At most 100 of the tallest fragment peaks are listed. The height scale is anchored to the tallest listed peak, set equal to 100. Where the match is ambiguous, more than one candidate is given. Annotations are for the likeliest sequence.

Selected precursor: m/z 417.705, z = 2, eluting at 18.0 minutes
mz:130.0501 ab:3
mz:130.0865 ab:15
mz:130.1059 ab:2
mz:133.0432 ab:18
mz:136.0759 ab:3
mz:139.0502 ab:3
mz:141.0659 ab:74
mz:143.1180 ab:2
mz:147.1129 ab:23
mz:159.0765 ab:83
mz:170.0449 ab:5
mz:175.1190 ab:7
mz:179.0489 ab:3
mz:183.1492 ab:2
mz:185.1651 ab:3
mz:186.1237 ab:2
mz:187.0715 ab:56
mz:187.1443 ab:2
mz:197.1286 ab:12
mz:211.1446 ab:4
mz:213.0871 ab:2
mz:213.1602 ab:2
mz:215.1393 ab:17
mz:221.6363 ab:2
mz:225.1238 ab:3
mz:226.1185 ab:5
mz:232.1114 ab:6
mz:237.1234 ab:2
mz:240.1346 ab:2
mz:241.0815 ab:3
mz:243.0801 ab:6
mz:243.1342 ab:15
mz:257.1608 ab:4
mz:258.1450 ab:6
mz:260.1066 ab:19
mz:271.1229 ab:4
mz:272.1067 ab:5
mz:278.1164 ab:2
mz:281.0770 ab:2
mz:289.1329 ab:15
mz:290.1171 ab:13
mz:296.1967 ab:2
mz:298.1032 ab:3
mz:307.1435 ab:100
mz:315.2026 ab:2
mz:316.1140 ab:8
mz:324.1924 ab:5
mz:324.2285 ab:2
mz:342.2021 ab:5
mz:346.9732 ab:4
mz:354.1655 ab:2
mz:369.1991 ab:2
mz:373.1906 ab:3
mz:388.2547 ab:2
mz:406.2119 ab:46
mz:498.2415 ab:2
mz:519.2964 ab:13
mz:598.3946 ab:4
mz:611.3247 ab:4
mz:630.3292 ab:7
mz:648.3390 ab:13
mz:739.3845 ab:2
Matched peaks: y1+ 147.1129, y2+ 307.1435, y3+ 406.2119, y4+ 519.2964, y5+ 648.3390, b2+ 187.0715, b3+ 316.1140, y1-NH3+ 130.0865, y2-H2O+ 289.1329, y2-NH3+ 290.1171, y5-H2O+ 630.3292, b3-H2O+ 298.1032, a2+ 159.0765, IV-CO internal 185.1651, IV internal 213.1602, EI-CO internal 215.1393, EI-H2O internal 225.1238, VC[Carbamidomethyl]-CO internal 232.1114, EI internal 243.1342, VC[Carbamidomethyl] internal 260.1066, EIV-H2O internal 324.1924, EIV internal 342.2021, IVC[Carbamidomethyl] internal 373.1906, C(cam) immonium 133.0432
Candidates:
1. GEEIVC[Carbamidomethyl]K [very high, 99%]
Modified residues: carbamidomethylation on C6; Chemical formula: C34H59N9O13S; Theoretical neutral mass: 833.3953 Da; Backbone bonds with an ion: 5 of 6

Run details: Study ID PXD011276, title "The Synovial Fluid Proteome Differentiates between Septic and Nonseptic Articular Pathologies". The specimen is from Equus caballus. Sample conditions: material: synovial fluid; health: osteochondrosis; extract: ProteoMiner low-abundance protein enrichment, on-bead tryptic digest. Protease used: trypsin. Acquisition instrument: Q Exactive.